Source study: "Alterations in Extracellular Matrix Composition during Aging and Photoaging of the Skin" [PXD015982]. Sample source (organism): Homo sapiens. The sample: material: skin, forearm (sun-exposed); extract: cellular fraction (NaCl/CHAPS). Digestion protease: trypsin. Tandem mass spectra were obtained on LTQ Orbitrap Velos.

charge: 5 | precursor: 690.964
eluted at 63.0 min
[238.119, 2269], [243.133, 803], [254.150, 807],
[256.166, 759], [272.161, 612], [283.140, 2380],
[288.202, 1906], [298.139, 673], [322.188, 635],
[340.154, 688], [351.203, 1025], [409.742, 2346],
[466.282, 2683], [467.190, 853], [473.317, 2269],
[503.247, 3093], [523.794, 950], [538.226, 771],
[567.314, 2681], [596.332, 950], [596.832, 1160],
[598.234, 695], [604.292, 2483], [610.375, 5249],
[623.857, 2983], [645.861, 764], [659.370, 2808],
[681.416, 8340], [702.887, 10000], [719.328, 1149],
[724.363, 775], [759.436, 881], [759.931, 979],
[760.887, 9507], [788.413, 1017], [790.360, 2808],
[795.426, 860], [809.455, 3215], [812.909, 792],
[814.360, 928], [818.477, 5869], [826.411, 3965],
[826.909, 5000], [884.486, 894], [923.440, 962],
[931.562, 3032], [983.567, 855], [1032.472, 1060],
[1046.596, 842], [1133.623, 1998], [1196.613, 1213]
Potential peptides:
  KVADALTNAVAHVDDMPNALSALSDLHAHK(+57.02)LR (prob. 85%)
Formula: C148H244N46O47S
Explained intensity: 77%
Cleavages seen: 18 of 31
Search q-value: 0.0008
Precursor neutral mass: 3449.784 Da
Marked peaks: 254.15 ALS-H2O internal, 272.16 ALS internal, 283.14 PNA internal, 288.20 y2, 322.19 LHA internal, 409.74 y6^2, 466.28 y7^2, 467.19 HVDD internal, 473.32 y3, 523.79 y8^2, 567.31 y9^2, 596.33 b12^2, 596.83 b12^2+i, 610.38 y4, 623.86 y10^2, 645.86 b13^2, 659.37 y11^2, 681.42 y5, 702.89 y12^2, 759.44 y13^2, 759.93 y13^2+i, 760.89 b15^2, 795.43 b8-H2O, 818.48 y6, 826.41 b16^2, 826.91 b16^2+i, 884.49 b9, 923.44 b18-NH3^2, 931.56 y7, 983.57 b10, 1046.60 y8, 1133.62 y9